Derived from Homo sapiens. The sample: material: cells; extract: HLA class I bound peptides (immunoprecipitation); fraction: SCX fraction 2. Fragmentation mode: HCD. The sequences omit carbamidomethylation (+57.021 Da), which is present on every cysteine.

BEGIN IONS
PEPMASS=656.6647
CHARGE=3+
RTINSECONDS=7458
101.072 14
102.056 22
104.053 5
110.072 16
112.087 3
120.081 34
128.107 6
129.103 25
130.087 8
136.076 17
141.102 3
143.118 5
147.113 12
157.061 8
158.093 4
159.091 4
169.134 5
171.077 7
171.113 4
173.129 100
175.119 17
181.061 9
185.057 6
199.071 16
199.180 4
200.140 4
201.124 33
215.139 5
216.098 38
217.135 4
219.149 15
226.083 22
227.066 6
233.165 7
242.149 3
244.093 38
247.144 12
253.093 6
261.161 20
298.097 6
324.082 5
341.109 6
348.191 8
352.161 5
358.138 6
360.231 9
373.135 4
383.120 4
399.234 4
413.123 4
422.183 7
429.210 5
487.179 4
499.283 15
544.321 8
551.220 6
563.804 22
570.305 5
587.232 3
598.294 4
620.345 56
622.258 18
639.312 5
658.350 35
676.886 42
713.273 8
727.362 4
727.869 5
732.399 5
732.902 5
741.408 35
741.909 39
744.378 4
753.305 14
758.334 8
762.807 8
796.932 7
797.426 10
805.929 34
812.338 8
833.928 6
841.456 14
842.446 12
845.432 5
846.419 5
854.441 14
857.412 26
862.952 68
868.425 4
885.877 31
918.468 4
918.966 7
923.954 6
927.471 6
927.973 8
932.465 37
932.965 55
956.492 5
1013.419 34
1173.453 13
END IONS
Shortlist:
1. NENEEILERPAQ[+0.9840]LANAR, 0.98
Theoretical neutral mass: 1966.9708 Da | Bonds covered: 11 of 16 | Protein's organism: Homo sapiens | Neutral mass: 1966.972 Da | Residues the ladder does not order: P10-Q12, L13-A16
Ion assignments: 175.119 [y1], 544.321 [y5], 841.456 [y8], 499.283 [y9++], 563.804 [y10++], 620.345 [y11++], 676.886 [y12++], 741.408 [y13++], 805.929 [y14++], 862.952 [y15++], 927.471 [y16++], 244.093 [b2], 358.138 [b3], 487.179 [b4], 158.093 [y1-NH3], 732.399 [y13-H2O++], 732.902 [y13-NH3++], 796.932 [y14-H2O++], 854.441 [y15-NH3++], 918.468 [y16-H2O++], 918.966 [y16-NH3++], 226.083 [b2-H2O], 227.066 [b2-NH3], 341.109 [b3-NH3], 639.312 [b11-H2O++], 216.098 [a2], 373.135 [internal ENE], 399.234 [internal LER], 102.056 [imm E], 112.087 [imm R-NH3], 741.909 [y13++ iso1], 927.973 [y16++ iso1]